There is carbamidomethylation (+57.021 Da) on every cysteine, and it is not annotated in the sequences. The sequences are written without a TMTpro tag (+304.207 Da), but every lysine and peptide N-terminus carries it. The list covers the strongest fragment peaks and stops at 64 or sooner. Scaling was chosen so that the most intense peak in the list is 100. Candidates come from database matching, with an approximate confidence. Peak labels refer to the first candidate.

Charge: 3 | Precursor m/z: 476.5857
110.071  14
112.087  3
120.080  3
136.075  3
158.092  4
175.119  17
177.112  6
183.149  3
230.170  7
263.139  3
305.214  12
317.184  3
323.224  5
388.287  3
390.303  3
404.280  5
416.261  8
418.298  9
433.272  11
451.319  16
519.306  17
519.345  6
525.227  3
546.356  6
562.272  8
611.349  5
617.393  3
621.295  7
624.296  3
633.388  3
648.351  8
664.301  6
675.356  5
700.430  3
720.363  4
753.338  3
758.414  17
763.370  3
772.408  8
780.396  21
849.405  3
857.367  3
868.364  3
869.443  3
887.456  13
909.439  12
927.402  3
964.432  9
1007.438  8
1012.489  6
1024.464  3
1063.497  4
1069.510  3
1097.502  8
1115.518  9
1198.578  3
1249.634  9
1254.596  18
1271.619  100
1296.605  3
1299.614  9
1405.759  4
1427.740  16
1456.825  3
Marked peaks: y1 (175.119) | y4 (416.261) | y8 (780.396) | y9 (909.439) | y10 (1024.464) | b1 (404.280) | b2 (519.306) | b3 (648.351) | b7 (1012.489) | y1-17 (158.092) | y7-17 (664.301) | y8-17 (763.370) | y10-17 (1007.438) | precursor (1427.740) | R-17 immonium (112.087) | whole tag (305.214)
Plausible peptides:
1. VDEVGGEALGR with a sodium ion in place of a proton (+21.982 Da); the site is not settled, fairly confident
Neutral mass: 1426.735 Da

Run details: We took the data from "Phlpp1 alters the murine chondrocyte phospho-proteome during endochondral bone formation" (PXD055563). The specimen is from Mus musculus. Sample details: material: chondrocytes; extract: total protein (unenriched); fraction: 01. Protease: trypsin. The instrument in this experiment was Orbitrap Fusion Lumos.